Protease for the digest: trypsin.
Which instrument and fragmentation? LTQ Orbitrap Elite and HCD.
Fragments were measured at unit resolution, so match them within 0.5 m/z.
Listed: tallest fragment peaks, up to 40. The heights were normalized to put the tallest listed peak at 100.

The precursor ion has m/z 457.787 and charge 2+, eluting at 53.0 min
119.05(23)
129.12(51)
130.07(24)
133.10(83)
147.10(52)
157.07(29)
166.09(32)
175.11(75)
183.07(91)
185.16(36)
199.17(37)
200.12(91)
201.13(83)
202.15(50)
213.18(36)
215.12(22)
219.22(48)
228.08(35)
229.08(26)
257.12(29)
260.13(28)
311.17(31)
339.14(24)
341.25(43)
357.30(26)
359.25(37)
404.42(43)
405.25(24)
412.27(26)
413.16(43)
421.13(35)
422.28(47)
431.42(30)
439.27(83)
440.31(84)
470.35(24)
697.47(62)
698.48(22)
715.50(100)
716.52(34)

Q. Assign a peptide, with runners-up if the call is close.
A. KVVLEQAK (prob. 95%)

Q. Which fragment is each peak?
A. y1-18 at 129.12, y1 at 147.10, a2 or y2-18 at 200.12, b2 at 228.08, a4 at 412.27, b4 at 440.31, b6 at 697.47, b6 iso1 at 698.48

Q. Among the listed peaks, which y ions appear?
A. y1.

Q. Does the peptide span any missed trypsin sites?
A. The peptide has 1, after K1.

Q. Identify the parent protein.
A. Phenylalanine--tRNA ligase alpha subunit (pheS, Q728R9, Nitratidesulfovibrio vulgaris), residues 78 to 85.